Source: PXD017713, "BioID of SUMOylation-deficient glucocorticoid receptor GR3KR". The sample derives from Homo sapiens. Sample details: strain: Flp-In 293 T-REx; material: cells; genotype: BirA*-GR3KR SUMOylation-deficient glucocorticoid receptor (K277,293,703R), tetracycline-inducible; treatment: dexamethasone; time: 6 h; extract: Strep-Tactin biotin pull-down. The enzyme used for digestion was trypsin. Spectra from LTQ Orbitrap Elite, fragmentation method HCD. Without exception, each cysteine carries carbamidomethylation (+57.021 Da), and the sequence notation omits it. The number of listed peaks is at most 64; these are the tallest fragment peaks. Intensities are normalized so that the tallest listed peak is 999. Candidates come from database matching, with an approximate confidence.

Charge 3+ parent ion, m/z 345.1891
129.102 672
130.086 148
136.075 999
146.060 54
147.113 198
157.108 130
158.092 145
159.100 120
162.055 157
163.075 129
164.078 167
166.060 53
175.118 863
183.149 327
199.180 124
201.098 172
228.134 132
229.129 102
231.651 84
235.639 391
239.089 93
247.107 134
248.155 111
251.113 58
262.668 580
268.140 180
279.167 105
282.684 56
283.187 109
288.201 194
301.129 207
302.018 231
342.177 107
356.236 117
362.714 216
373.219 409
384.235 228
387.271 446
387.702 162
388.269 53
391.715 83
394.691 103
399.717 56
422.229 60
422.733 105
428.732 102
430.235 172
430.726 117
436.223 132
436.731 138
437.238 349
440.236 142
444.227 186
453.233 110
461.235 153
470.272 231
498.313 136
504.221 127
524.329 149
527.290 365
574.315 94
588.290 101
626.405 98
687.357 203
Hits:
#1 KFM(+15.99)SHVIR | 0.90
Modified residues: oxidation on M3
Formula: C46H76N14O11S
Calculated monoisotopic mass: 1032.5539 Da
Precursor mass error: -8.1 ppm
Matched intensity: 24%
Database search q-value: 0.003
Protein match: Leucine-rich repeat-containing protein 37B (LRRC37B, Q96QE4)
Position in protein: 817-824
Taxon: Homo sapiens
Fragment ions:
ion	m/z
y1-H2O	157.108
y1-NH3	158.092
y1	175.118
b4-NH3^2	247.107
y4^2	262.668
y2	288.201
y3	387.271
y7-H2O^2	444.227
y7^2	453.233
y4	524.329